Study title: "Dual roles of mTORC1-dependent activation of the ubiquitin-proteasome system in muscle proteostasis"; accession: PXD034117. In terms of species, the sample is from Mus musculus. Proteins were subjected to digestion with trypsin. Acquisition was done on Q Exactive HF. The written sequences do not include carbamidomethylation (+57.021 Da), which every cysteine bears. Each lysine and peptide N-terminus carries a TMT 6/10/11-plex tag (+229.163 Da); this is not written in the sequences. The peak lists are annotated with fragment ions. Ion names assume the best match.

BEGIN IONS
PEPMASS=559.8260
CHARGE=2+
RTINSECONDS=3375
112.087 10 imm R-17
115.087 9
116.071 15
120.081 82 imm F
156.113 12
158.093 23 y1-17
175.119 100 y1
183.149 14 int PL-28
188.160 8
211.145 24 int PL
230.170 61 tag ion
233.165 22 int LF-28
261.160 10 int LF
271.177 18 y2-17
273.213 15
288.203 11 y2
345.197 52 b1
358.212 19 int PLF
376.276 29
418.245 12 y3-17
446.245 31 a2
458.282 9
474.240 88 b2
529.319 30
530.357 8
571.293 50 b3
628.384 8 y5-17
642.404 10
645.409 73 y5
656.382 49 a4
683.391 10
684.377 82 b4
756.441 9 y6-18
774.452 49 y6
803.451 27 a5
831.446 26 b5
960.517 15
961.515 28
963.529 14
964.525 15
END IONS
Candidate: DEPLFLR - 99%
PTMs: only the fixed ones; Formula: C49[13C]4H84N11[15N]O14; Theoretical neutral mass: 1117.6334 Da; Precursor mass error: +3.6 ppm; Taxon: Mus musculus; Neutral mass: 1117.637 Da; Order taken from the database: none